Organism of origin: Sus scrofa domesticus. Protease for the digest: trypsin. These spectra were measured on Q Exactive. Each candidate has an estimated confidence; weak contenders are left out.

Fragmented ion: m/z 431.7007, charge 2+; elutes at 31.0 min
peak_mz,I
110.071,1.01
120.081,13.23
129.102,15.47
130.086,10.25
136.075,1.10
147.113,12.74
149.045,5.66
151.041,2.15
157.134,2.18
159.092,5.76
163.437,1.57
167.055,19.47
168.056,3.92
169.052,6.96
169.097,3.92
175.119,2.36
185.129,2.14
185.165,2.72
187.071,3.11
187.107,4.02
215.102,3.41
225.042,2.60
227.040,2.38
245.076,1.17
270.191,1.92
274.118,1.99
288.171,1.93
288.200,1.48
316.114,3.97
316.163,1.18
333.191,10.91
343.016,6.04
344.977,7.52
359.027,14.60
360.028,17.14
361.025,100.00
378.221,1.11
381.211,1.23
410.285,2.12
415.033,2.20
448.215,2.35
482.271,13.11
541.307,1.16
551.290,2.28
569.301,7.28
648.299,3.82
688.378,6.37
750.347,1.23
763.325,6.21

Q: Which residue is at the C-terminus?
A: Residue: lysine (K).

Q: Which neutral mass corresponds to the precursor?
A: 861.387 Da, the result of (m/z minus 1.00728) times 2.

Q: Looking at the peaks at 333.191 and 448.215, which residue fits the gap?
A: Gap 115.024: aspartate (D), residue mass 115.027.

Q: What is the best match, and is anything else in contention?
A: VDAEDWK
How sure: secure, 98%
Also possible: none

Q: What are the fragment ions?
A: 147.113 y1, 333.191 y2, 448.215 y3, 648.299 y5, 763.325 y6, 215.102 b2, 129.102 y1-H2O, 130.086 y1-NH3, 316.163 y2-NH3, 187.107 a2, 159.092 W immonium

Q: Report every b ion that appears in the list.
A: b2.

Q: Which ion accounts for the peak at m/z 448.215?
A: The ion at m/z 448.215 is y3, corresponding to the last 3 residues (DWK), charge 1+.